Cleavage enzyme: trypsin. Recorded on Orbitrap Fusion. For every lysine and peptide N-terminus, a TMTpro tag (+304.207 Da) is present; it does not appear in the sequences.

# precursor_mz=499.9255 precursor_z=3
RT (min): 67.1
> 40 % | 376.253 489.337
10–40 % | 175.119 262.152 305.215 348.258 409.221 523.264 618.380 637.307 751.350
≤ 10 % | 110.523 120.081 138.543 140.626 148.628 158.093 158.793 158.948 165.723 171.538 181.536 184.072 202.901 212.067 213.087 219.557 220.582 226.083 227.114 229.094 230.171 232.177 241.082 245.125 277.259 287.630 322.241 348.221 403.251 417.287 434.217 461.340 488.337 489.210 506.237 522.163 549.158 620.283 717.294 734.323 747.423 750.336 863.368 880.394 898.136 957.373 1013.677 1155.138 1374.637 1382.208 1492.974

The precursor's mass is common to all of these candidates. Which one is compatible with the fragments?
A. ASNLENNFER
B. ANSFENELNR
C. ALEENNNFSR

Option C.

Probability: 0.99
Explained peaks:
| m/z | ion |
|---|---|
| 120.081 | imm(F) |
| 158.093 | y1-NH3 |
| 175.119 | y1 |
| 229.094 | int(NN) |
| 245.125 | y2-NH3 |
| 262.152 | y2 |
| 305.215 | whole tag |
| 348.258 | a1 |
| 376.253 | b1 |
| 409.221 | y3 |
| 461.340 | a2 |
| 489.337 | b2 |
| 506.237 | y4-NH3 |
| 523.264 | y4 |
| 618.380 | b3 |
| 620.283 | y5-NH3 |
| 637.307 | y5 |
| 734.323 | y6-NH3 |
| 747.423 | b4 |
| 751.350 | y6 |
| 863.368 | y7-NH3 |
| 880.394 | y7 |